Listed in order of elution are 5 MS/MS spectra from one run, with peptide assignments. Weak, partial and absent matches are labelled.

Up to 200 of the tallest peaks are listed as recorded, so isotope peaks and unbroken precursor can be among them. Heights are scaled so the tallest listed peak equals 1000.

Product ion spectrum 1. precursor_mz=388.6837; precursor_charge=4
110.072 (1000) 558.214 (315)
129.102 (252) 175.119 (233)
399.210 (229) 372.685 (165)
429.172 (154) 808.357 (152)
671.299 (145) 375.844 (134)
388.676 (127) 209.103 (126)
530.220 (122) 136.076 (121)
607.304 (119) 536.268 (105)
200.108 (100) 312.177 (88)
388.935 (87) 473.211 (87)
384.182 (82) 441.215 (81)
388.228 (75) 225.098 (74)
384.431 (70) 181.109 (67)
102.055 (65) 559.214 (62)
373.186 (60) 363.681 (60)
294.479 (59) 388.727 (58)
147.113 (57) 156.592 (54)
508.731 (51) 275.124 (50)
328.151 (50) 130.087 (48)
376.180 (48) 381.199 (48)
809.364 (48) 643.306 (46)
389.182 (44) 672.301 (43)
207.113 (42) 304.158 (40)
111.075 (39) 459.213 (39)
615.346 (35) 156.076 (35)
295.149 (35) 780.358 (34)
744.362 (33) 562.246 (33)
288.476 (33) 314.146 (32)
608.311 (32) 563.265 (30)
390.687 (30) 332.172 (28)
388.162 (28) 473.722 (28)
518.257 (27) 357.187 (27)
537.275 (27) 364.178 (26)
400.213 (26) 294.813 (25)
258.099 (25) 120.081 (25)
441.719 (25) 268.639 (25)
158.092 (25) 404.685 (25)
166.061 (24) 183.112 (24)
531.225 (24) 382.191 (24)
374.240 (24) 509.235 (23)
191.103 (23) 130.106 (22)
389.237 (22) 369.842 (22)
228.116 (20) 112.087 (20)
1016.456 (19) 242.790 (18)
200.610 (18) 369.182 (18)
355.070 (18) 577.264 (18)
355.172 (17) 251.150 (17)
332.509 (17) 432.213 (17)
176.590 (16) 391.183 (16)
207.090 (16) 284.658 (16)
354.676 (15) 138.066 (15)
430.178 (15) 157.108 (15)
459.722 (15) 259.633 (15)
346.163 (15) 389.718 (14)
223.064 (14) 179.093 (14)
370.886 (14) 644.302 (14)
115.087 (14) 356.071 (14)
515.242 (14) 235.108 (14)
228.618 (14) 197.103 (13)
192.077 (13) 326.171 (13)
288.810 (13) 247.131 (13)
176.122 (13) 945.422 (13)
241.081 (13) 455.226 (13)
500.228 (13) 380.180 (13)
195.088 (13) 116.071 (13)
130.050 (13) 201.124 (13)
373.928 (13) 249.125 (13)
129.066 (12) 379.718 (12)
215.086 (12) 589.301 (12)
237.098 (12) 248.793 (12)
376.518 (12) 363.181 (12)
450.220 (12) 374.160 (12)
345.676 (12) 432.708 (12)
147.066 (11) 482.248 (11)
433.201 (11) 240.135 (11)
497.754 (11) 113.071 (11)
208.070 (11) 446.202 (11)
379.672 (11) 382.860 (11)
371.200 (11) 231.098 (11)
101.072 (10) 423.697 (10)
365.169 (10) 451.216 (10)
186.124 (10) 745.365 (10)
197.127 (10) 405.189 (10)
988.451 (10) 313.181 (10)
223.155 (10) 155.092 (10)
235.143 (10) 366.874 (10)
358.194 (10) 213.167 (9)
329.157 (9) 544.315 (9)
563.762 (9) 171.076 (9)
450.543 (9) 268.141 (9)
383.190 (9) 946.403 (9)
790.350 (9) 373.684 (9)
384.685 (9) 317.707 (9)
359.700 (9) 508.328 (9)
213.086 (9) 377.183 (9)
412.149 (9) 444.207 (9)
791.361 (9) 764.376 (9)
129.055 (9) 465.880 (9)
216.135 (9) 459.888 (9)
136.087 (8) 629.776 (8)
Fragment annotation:
| m/z | ion |
|---|---|
| 102.055 | E immonium |
| 110.072 | H immonium |
| 111.075 | H immonium M+1 |
| 112.087 | R-NH3 immonium |
| 130.050 | a1 |
| 156.592 | y2^2 |
| 157.108 | y1-H2O |
| 158.092 | y1-NH3 |
| 175.119 | y1 |
| 176.122 | y1 M+1 |
| 181.109 | int HA-CO |
| 191.103 | y3-H2O^2 |
| 197.103 | int HS-CO |
| 200.108 | y3^2 |
| 200.610 | y3^2 M+1 |
| 209.103 | int HA |
| 223.155 | int LH-CO |
| 225.098 | int HS |
| 247.131 | int HH-CO |
| 248.793 | y6^3 |
| 251.150 | int LH |
| 259.633 | y4-H2O^2 |
| 268.639 | y4^2 |
| 275.124 | int HH |
| 294.479 | y7^3 |
| 294.813 | y7^3 M+1 |
| 295.149 | y2-NH3 |
| 304.158 | y5^2 |
| 312.177 | y2 |
| 313.181 | y2 M+1 |
| 314.146 | b2 |
| 332.172 | y8^3 |
| 332.509 | y8^3 M+1 |
| 346.163 | int HHA |
| 363.681 | y6-H2O^2 |
| 372.685 | y6^2 |
| 373.186 | y6^2 M+1 |
| 373.684 | y6^2 M+2 |
| 381.199 | y3-H2O |
| 384.182 | p-H2O^4 |
| 384.431 | p-NH3^4 |
| 384.685 | p-NH3^4 M+1 |
| 399.210 | y3 |
| 400.213 | y3 M+1 |
| 404.685 | b6^2 |
| 405.189 | b6^2 M+1 |
| 412.149 | b3-NH3 |
| 429.172 | b3 |
| 430.178 | b3 M+1 |
| 432.213 | y7-H2O^2 |
| 441.215 | y7^2 |
| 441.719 | y7^2 M+1 |
| 473.211 | b7^2 |
| 497.754 | y8^2 |
| 508.731 | b8^2 |
| 509.235 | b8^2 M+1 |
| 518.257 | y4-H2O |
| 530.220 | a4 |
| 531.225 | a4 M+1 |
| 536.268 | y4 |
| 537.275 | y4 M+1 |
| 558.214 | b4 |
| 559.214 | b4 M+1 |
| 577.264 | b9^2 |
| 589.301 | y5-H2O |
| 607.304 | y5 |
| 608.311 | y5 M+1 |
| 643.306 | a5 |
| 671.299 | b5 |
| 672.301 | b5 M+1 |
| 744.362 | y6 |
| 745.365 | y6 M+1 |
| 780.358 | a6 |
| 790.350 | b6-H2O |
| 791.361 | b6-H2O M+1 |
| 808.357 | b6 |
| 809.364 | b6 M+1 |
| 945.422 | b7 |
| 1016.456 | b8 |
Shortlist:
1. [Formyl]-ERDELHHAHSHR: 0.90

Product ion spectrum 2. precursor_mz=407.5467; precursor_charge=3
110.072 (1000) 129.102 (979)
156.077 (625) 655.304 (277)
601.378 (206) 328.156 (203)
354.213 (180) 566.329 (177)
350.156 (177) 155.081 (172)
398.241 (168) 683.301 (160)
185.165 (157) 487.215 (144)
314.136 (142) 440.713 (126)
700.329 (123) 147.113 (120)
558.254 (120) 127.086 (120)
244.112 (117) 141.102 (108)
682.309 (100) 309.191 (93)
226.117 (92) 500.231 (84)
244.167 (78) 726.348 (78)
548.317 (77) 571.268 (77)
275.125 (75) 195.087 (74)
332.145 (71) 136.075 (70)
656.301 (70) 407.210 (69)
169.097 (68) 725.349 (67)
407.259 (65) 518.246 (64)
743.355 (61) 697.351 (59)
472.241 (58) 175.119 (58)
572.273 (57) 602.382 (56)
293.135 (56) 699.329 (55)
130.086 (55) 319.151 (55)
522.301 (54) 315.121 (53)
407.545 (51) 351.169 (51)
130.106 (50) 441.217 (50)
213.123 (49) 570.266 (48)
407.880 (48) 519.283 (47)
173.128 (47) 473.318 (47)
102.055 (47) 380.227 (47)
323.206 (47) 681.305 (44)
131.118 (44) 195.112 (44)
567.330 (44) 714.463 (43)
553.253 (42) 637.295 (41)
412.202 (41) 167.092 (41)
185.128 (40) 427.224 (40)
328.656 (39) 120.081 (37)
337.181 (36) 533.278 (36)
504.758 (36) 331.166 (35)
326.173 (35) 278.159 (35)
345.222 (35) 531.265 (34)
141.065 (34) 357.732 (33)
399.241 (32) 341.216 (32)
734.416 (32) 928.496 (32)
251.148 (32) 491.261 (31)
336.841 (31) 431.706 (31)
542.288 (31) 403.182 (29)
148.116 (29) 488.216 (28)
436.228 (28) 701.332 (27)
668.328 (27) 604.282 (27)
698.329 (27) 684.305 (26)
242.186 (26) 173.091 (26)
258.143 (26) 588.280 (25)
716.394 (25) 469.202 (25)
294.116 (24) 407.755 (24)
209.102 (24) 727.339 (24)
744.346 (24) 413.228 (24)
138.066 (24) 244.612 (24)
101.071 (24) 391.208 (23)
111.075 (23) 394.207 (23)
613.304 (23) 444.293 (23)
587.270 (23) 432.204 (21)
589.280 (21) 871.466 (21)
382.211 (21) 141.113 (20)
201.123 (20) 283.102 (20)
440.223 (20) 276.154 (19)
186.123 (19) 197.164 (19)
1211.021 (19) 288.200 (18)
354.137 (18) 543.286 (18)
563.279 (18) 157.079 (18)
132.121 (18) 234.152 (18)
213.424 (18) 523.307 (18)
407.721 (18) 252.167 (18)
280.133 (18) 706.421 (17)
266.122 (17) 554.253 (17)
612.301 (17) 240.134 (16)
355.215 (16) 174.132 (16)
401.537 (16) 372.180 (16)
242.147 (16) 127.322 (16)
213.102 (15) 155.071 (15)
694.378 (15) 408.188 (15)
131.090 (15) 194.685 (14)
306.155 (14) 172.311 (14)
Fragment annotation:
| m/z | ion |
|---|---|
| 110.072 | H immonium |
| 111.075 | H immonium M+1 |
| 127.086 | int GP-CO |
| 138.066 | y1-H2O |
| 141.102 | int PA-CO |
| 155.081 | int GP |
| 156.077 | y1 |
| 157.079 | y1 M+1 |
| 167.092 | int HG-CO |
| 169.097 | int PA |
| 185.128 | a2 |
| 186.123 | int KG |
| 195.087 | int HG |
| 195.112 | b2-H2O |
| 209.102 | int AH |
| 213.123 | b2 |
| 226.117 | int GPA |
| 240.134 | int APA |
| 242.186 | int LK |
| 244.112 | y4^2 |
| 244.612 | y4^2 M+1 |
| 266.122 | int AHG |
| 275.125 | y2-H2O |
| 293.135 | y2 |
| 306.155 | int PAH |
| 323.206 | b3-H2O |
| 328.156 | y6^2 |
| 328.656 | y6^2 M+1 |
| 332.145 | y3-H2O |
| 336.841 | y10^3 |
| 341.216 | b3 |
| 350.156 | y3 |
| 354.213 | int KGPA |
| 355.215 | int KGPA M+1 |
| 380.227 | b4-H2O |
| 398.241 | b4 |
| 399.241 | b4 M+1 |
| 401.537 | p-H2O^3 |
| 403.182 | int AHGH |
| 407.545 | p^3 |
| 407.880 | p^3 M+1 |
| 412.202 | y8^2 |
| 440.713 | y9^2 |
| 441.217 | y9^2 M+1 |
| 469.202 | y4-H2O |
| 487.215 | y4 |
| 488.216 | y4 M+1 |
| 504.758 | y10^2 |
| 531.265 | int PAPAHG |
| 533.278 | b11^2 |
| 548.317 | b6-H2O |
| 558.254 | y5 |
| 566.329 | b6 |
| 567.330 | b6 M+1 |
| 655.304 | y6 |
| 706.421 | a8 |
| 726.348 | y7 |
| 734.416 | b8 |
| 871.466 | b9 |
| 928.496 | b10 |
Shortlist:
1. [Formyl]-ALKGPAPAHGHH: 0.85

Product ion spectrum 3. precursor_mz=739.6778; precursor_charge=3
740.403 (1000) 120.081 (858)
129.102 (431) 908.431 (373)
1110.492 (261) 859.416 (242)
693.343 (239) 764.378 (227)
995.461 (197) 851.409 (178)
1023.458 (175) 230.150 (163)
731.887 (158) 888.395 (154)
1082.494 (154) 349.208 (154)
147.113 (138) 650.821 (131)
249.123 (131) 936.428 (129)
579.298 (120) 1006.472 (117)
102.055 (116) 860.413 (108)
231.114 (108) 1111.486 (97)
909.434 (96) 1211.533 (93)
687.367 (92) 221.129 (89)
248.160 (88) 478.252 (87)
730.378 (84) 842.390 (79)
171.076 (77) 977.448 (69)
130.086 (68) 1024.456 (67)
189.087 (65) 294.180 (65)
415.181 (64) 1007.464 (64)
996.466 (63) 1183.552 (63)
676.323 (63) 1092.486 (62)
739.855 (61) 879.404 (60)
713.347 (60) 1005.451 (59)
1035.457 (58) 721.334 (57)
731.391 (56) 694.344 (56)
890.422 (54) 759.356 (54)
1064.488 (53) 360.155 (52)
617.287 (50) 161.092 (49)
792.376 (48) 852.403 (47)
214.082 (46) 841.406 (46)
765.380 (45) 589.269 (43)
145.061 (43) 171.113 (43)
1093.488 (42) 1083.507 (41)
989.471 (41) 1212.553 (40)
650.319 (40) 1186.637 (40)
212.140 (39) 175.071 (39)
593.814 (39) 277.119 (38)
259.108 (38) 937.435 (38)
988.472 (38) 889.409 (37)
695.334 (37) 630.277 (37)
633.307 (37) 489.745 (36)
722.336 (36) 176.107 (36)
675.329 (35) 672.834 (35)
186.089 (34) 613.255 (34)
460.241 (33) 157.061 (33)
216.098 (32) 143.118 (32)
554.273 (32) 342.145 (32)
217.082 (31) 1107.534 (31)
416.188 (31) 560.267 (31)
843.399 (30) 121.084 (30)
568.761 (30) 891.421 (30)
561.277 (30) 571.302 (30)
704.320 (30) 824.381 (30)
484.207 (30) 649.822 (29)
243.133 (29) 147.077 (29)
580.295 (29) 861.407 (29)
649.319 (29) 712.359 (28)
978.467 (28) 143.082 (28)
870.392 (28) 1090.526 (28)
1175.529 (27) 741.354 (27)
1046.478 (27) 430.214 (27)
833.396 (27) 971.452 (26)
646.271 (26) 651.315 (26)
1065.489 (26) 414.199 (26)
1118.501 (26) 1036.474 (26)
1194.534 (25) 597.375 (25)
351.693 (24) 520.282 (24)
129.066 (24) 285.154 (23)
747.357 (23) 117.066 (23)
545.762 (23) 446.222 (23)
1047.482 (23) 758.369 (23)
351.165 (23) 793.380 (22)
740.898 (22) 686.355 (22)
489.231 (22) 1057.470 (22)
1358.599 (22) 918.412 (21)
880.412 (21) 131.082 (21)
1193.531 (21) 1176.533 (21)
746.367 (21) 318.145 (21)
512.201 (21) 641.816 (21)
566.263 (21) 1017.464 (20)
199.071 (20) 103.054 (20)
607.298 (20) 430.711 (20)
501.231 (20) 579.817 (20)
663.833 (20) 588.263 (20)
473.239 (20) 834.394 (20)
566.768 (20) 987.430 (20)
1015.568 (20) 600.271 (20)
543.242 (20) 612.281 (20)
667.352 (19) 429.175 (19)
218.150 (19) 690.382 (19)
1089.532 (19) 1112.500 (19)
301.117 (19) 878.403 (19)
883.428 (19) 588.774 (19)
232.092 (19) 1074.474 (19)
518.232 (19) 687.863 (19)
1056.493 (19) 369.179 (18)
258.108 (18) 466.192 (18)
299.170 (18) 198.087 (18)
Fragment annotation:
| m/z | ion |
|---|---|
| 102.055 | E immonium |
| 117.066 | int GS-CO |
| 120.081 | F immonium |
| 121.084 | F immonium M+1 |
| 129.102 | y1-H2O |
| 130.086 | y1-NH3 |
| 143.118 | int GL-CO |
| 145.061 | int GS |
| 147.113 | y1 |
| 161.092 | int TS-CO |
| 171.076 | int TS-H2O |
| 171.113 | int GL |
| 186.089 | int AN |
| 189.087 | int TS |
| 198.087 | int NT-H2O |
| 199.071 | int SE-H2O |
| 212.140 | b2-H2O |
| 216.098 | int NT |
| 217.082 | int SE |
| 221.129 | int FT-CO |
| 230.150 | b2 |
| 231.114 | y4-NH3^2 |
| 243.133 | int LE |
| 248.160 | y2 |
| 249.123 | int FT |
| 259.108 | int EF-H2O |
| 277.119 | int EF |
| 285.154 | int NGL |
| 299.170 | b3-H2O |
| 349.208 | y3 |
| 414.199 | int ENGL |
| 430.214 | b8^2 |
| 430.711 | b8^2 M+1 |
| 446.222 | b4 |
| 460.241 | y4-H2O |
| 478.252 | y4 |
| 543.242 | b5-NH3 |
| 554.273 | b10^2 |
| 560.267 | b5 |
| 579.298 | y5 |
| 588.774 | b11-H2O^2 |
| 589.269 | b11-NH3^2 |
| 617.287 | b6 |
| 675.329 | y6-H2O |
| 693.343 | y6 |
| 694.344 | y6 M+1 |
| 712.359 | b7-H2O |
| 713.347 | b7-NH3 |
| 730.378 | b7 |
| 746.367 | y7-H2O |
| 747.357 | y7-NH3 |
| 764.378 | y7 |
| 765.380 | y7 M+1 |
| 833.396 | y8-H2O |
| 834.394 | y8-H2O M+1 |
| 841.406 | b8-H2O |
| 842.390 | b8-NH3 |
| 843.399 | b8-NH3 M+1 |
| 851.409 | y8 |
| 859.416 | b8 |
| 860.413 | b8 M+1 |
| 870.392 | b17^2 |
| 890.422 | y9-H2O |
| 891.421 | y9-H2O M+1 |
| 908.431 | y9 |
| 909.434 | y9 M+1 |
| 988.472 | b9-H2O |
| 989.471 | b9-H2O M+1 |
| 1005.451 | y10-H2O |
| 1023.458 | y10 |
| 1024.456 | y10 M+1 |
| 1092.486 | y11-H2O |
| 1093.488 | y11-H2O M+1 |
| 1107.534 | b10 |
| 1110.492 | y11 |
| 1111.486 | y11 M+1 |
| 1193.531 | y12-H2O |
| 1194.534 | y12-H2O M+1 |
| 1211.533 | y12 |
| 1358.599 | y13 |
Shortlist:
1. TKSENGLEFTSS[Formyl]GSANTETTK: 0.40
2. TKSENGLEFTS[Formyl]SGSANTETTK: 0.35
3. TKSENGLEFTSSGS[Formyl]ANTETTK: 0.05
The doubt is over which residue is modified.

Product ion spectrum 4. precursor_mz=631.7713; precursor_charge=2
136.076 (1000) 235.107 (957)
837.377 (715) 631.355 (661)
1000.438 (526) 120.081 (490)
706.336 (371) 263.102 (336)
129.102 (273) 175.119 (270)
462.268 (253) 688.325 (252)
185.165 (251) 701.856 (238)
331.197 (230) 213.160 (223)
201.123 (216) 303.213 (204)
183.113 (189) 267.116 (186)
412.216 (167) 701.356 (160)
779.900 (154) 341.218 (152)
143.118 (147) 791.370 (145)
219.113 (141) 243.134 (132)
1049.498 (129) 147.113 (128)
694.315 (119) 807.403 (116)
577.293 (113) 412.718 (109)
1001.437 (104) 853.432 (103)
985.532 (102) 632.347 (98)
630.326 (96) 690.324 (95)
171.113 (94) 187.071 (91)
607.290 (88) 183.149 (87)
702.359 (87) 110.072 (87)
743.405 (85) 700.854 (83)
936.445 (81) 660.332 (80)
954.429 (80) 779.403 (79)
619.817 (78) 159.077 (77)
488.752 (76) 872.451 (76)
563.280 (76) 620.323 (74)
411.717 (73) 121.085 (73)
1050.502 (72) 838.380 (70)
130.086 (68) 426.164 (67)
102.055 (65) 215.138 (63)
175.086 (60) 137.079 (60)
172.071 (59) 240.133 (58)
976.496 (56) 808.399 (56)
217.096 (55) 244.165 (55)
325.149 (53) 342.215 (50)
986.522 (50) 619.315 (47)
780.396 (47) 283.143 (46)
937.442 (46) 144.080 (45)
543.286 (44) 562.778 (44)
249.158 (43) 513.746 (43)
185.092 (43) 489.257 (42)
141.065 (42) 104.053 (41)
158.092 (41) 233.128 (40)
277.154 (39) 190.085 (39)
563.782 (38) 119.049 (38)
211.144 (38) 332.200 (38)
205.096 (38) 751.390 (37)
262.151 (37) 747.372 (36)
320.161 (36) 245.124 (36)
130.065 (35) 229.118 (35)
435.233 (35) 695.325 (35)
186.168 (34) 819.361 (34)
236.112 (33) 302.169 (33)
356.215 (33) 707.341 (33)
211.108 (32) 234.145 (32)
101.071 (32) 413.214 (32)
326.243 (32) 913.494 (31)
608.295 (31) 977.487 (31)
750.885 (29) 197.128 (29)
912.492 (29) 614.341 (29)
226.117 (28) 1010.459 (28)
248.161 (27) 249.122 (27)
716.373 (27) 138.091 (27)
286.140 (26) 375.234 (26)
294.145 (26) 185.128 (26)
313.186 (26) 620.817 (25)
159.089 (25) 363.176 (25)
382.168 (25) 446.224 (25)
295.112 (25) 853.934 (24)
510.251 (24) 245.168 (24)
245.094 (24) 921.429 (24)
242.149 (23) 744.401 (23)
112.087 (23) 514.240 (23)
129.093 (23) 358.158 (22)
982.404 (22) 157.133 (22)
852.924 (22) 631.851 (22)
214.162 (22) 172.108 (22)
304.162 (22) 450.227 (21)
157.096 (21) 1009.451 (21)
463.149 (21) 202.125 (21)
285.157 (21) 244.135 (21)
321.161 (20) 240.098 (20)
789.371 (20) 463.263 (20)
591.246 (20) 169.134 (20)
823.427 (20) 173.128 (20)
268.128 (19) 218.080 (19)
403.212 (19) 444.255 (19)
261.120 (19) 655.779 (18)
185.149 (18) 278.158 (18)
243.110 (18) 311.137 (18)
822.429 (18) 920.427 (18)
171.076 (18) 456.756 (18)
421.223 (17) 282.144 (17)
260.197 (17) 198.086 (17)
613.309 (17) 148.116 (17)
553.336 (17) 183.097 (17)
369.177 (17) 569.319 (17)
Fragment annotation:
| m/z | ion |
|---|---|
| 104.053 | M immonium |
| 112.087 | R-NH3 immonium |
| 120.081 | F immonium |
| 121.085 | F immonium M+1 |
| 136.076 | Y immonium |
| 137.079 | Y immonium M+1 |
| 158.092 | y1-NH3 |
| 173.128 | int SI-CO |
| 175.119 | y1 |
| 183.113 | int SI-H2O |
| 201.123 | int SI |
| 202.125 | int SI M+1 |
| 235.107 | a2 |
| 236.112 | a2 M+1 |
| 245.094 | b2-H2O |
| 245.124 | y2-NH3 |
| 262.151 | y2 |
| 263.102 | b2 |
| 267.116 | int YM-CO |
| 283.143 | int FY-CO |
| 295.112 | int YM |
| 311.137 | int FY |
| 375.234 | y3 |
| 426.164 | b3 |
| 444.255 | y4-H2O |
| 462.268 | y4 |
| 463.149 | int MT[Formyl]DS |
| 577.293 | y5 |
| 688.325 | y6-H2O |
| 706.336 | y6 |
| 707.341 | y6 M+1 |
| 819.361 | y7-H2O |
| 837.377 | y7 |
| 838.380 | y7 M+1 |
| 1000.438 | y8 |
| 1001.437 | y8 M+1 |
Shortlist:
1. DFYMT[Formyl]DSISR: 0.90

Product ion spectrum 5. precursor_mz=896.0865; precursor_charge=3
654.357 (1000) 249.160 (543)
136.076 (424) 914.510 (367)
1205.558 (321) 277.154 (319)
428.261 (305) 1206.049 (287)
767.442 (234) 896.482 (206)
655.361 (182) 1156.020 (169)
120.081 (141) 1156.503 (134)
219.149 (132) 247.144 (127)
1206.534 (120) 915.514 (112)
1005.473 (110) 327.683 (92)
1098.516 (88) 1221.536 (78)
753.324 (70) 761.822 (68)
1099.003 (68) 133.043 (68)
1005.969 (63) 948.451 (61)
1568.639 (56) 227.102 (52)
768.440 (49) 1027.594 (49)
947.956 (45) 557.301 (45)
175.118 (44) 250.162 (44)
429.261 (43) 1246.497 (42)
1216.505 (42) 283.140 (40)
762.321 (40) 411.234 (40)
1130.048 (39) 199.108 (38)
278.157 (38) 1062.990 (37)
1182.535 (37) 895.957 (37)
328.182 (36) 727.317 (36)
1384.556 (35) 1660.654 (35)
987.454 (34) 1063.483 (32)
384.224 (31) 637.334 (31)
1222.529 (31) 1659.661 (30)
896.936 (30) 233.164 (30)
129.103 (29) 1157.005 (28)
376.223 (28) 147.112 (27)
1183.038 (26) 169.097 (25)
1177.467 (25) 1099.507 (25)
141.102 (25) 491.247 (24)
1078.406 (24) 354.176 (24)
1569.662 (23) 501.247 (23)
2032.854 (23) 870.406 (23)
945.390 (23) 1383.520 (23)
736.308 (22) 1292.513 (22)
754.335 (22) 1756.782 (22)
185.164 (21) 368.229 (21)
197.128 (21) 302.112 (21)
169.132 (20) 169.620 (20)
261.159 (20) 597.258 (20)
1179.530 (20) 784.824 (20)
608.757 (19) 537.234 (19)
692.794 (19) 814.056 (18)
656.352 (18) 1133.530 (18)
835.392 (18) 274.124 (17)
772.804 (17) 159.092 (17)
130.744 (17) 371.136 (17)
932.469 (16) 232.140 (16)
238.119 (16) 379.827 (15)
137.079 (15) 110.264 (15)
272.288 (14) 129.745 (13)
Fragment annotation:
| m/z | ion |
|---|---|
| 120.081 | F immonium |
| 133.043 | C(cam) immonium |
| 136.076 | Y immonium |
| 137.079 | Y immonium M+1 |
| 169.132 | int PV-CO |
| 175.118 | y1 |
| 197.128 | int PV |
| 199.108 | int PE-CO |
| 227.102 | int PE |
| 232.140 | y2 |
| 233.164 | int IF-CO |
| 249.160 | a2 |
| 250.162 | a2 M+1 |
| 261.159 | int IF |
| 274.124 | int C[Carbamidomethyl]I |
| 277.154 | b2 |
| 278.157 | b2 M+1 |
| 327.683 | y6^2 |
| 328.182 | y6^2 M+1 |
| 376.223 | b3 |
| 384.224 | y7^2 |
| 411.234 | y4-NH3 |
| 428.261 | y4 |
| 429.261 | y4 M+1 |
| 491.247 | b4 |
| 557.301 | y5 |
| 637.334 | y6-NH3 |
| 654.357 | y6 |
| 655.361 | y6 M+1 |
| 767.442 | y7 |
| 768.440 | y7 M+1 |
| 914.510 | y8 |
| 915.514 | y8 M+1 |
| 947.956 | y16^2 |
| 948.451 | b8 |
| 1005.473 | y17^2 |
| 1005.969 | y17^2 M+1 |
| 1027.594 | y9 |
| 1062.990 | y18^2 |
| 1063.483 | y18^2 M+1 |
| 1098.516 | y19^2 |
| 1156.020 | y20^2 |
| 1205.558 | y21^2 |
| 1206.049 | y21^2 M+1 |
| 1221.536 | b11 |
| 1222.529 | b11 M+1 |
| 1659.661 | b14 |
| 1660.654 | b14 M+1 |
Shortlist:
1. YIVDADDRSGEYS[Formyl]C[Carbamidomethyl]IFLPEPVGR: 0.90

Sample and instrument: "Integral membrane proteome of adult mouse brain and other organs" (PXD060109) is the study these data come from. The sample analysed here came from Mus musculus. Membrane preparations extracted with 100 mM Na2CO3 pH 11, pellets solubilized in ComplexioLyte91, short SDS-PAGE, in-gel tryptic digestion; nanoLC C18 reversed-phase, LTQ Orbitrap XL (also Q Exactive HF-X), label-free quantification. Sample conditions: genotype: wild type; material: heart; extract: integral membrane fraction (carbonate-extracted); time: adult. Cleaved with trypsin.